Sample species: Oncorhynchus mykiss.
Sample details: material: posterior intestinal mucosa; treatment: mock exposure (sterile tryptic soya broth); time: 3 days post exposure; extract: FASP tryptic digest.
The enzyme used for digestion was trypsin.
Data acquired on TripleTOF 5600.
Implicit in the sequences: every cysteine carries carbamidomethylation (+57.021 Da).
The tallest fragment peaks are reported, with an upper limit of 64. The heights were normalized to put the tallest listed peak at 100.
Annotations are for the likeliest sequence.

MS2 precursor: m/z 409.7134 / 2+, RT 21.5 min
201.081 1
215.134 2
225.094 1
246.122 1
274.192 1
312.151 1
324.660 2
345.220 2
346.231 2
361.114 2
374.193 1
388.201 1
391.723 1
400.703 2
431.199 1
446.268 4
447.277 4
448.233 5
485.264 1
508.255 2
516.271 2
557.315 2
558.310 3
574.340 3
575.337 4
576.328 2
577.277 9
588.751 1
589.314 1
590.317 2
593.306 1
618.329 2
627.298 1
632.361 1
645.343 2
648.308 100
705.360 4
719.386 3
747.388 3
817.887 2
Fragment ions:
m/z 448.233: y3 +CIR
m/z 577.277: y4 +E
m/z 648.308: y5 +A
m/z 324.660: y5(2+)
m/z 747.388: y6 +V
m/z 374.193: y6(2+)
m/z 431.199: y3-17
m/z 400.703: prec-18(2+)
Leading candidate: AVAECIR
Chance of being right: 95%
Mods: only the fixed ones
Chemical formula: C33H59N11O11S
Calculated monoisotopic mass: 817.4116 Da
Explained intensity: 67%
Bonds covered: 4 of 6
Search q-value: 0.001
Precursor neutral mass: 817.412 Da